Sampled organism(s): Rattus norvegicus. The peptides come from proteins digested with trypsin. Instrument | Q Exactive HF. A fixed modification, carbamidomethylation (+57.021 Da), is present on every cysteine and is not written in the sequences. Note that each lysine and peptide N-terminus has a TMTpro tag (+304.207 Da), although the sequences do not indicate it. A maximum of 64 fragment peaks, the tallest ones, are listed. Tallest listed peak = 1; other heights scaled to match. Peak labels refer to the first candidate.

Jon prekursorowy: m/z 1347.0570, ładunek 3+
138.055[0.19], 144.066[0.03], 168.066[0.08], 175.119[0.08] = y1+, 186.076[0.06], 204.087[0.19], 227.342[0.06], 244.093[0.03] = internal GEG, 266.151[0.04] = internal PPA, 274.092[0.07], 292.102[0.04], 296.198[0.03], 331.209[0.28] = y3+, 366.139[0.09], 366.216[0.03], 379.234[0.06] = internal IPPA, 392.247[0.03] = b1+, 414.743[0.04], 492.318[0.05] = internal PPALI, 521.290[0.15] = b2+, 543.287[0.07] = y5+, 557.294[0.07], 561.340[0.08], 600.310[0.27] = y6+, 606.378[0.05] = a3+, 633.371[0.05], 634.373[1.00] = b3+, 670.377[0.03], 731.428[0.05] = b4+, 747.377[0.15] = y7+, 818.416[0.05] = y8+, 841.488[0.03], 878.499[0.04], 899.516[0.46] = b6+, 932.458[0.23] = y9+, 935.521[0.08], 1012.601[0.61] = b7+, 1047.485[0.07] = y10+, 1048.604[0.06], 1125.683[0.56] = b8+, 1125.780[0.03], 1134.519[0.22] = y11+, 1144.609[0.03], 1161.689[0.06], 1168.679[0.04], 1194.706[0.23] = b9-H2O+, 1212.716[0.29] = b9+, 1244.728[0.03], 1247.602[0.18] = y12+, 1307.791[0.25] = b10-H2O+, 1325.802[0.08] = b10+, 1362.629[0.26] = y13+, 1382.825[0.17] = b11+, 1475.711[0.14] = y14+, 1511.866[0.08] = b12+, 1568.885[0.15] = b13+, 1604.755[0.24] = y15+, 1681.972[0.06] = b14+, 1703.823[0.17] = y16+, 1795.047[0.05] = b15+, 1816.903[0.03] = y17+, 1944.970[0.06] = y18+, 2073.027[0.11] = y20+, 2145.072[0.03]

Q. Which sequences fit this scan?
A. SEIPPALISLGEGLITAGAQLVELDLSDNAFGPDGVR 99%

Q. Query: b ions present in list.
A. b1, b2, b3, b4, b6, b7, b8, b9, b10, b11, b12, b13, b14 and b15.

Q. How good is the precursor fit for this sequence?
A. The theoretical value, m/z 1347.0568, yields a relative error of +0.1 ppm.

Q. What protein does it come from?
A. Ran GTPase-activating protein 1 (Rangap1, A0A0G2K5R3), residues 142 to 178 (other genes whose proteins hold it: 1).

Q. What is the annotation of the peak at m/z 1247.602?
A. The peak at m/z 1247.602 is assigned to y12+, which represents the last 12 residues (LSDNAFGPDGVR), charge 1+.